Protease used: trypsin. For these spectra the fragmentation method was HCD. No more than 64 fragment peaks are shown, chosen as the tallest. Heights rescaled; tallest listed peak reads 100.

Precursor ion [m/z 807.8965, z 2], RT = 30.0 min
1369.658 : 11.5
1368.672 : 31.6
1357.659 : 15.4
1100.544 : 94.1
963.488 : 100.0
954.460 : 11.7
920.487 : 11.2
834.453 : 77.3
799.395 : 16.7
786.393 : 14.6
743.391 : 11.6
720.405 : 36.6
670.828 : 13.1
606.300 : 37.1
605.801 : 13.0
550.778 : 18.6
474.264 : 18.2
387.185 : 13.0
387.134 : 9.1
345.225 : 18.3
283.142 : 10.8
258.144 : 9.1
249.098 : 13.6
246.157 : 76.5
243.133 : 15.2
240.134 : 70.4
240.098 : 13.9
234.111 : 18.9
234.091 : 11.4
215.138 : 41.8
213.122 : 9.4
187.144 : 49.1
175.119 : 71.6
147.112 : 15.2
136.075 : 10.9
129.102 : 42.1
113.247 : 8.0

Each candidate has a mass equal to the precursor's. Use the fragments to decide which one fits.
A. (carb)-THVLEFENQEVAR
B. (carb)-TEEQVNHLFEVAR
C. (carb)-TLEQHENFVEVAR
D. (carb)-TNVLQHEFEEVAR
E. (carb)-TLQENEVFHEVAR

C. b and y ions that find a matching peak: 5 for A, 5 for B, 13 for C, 5 for D and 9 for E.

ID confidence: 0.99
Fragment assignments: y1+ +R = 175.12; y2+ +A = 246.16; y3+ +V = 345.23; y4+ +E = 474.26; y6+ +FV = 720.41; y7+ +N = 834.45; y8+ +E = 963.49; y9+ +H = 1100.54; y9++ = 550.78; y11+ +EQ = 1357.66; b2+ +(carb)-TL = 258.14; b3+ +E = 387.19; b11+ = 1369.66; y10-H2O++ = 605.80; y10-NH3++ = 606.30; y11-NH3++ = 670.83; b2-H2O+ = 240.13; parent-NH3++ = 799.40; int LE-CO = 215.14; int LE = 243.13